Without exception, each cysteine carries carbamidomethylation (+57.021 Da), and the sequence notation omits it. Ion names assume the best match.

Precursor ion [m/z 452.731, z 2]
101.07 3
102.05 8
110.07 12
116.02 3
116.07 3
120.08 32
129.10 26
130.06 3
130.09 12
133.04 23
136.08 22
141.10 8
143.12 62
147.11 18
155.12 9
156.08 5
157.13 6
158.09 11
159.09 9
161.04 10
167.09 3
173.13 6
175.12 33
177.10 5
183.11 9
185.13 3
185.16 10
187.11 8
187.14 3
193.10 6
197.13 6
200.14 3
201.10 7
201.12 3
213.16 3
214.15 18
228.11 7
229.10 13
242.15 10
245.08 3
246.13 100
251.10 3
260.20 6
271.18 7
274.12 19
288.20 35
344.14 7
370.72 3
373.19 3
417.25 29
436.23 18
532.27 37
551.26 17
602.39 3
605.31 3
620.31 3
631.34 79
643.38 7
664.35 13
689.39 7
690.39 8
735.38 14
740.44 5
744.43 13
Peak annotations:
175.12,y1 +R
288.20,y2 +L
417.25,y3 +E
532.27,y4 +D
631.34,y5 +V
744.43,y6 +L
274.12,b2 +CL
373.19,b3 +V
158.09,y1-NH3
271.18,y2-NH3
133.04,a1
246.13,a2
185.16,internal-LV-CO
213.16,internal-LV
245.08,internal-DE
344.14,internal-VDE
102.05,imm E
Matches:
- CLVDELR: 0.99
PTMs: only the fixed ones
Chemical formula: C37H65N11O13S
Calculated monoisotopic mass: 903.4484 Da
Share of listed intensity explained: 47%
Order not shown by the fragments: none

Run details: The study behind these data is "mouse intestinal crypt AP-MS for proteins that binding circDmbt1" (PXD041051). The sample was sourced from Mus musculus. This study looks for mouse intestinal crypt proteins that bind the circular RNA circDmbt1. Crypt protein extracts were pulled down with a biotin-labelled circDmbt1 probe or a control probe and analysed by mass spectrometry. Experimental condition: material: intestinal crypt protein extract; treatment: circDmbt1 RNA probe pull-down; extract: biotin RNA probe pull-down eluate. The proteins had been digested by trypsin. Which instrument and fragmentation? Q Exactive and HCD.